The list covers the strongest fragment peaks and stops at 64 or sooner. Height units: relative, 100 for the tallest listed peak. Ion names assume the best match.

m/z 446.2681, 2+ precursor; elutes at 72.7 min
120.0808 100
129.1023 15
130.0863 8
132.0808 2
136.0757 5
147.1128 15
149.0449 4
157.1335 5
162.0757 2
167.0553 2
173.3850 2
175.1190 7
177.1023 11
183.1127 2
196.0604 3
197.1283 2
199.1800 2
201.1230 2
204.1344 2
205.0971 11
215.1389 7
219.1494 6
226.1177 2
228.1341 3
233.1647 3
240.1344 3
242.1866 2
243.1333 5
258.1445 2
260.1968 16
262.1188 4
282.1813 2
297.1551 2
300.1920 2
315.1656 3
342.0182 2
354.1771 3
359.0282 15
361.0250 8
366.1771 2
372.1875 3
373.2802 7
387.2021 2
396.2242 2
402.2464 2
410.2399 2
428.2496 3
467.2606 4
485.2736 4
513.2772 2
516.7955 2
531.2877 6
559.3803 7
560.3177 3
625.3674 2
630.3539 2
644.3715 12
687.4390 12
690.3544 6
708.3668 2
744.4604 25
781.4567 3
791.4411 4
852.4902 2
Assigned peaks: 147.1128 [y(1)] | 260.1968 [y(2)] | 373.2802 [y(3)] | 559.3803 [y(5)] | 687.4390 [y(7)] | 744.4604 [y(8)] | 205.0971 [b(2)] | 262.1188 [b(3)] | 129.1023 [y(1)-18] | 130.0863 [y(1)-17] | 242.1866 [y(2)-18] | 177.1023 [a(2)] | 240.1344 [int. ASV-18] | 258.1445 [int. ASV] | 282.1813 [int. SVL-18] | 300.1920 [int. SVL] | 315.1656 [int. GASV] | 120.0808 [imm. F]
Shortlist:
1. FGGASVLLK, probability 99%
Mods: none | Chemical formula: C42H70N10O11 | Monoisotopic mass: 890.5226 Da | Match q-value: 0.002 | Cleavage: one end was not made by the enzyme

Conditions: Proteolytic enzyme: trypsin. Spectra were recorded on Orbitrap Fusion using HCD fragmentation.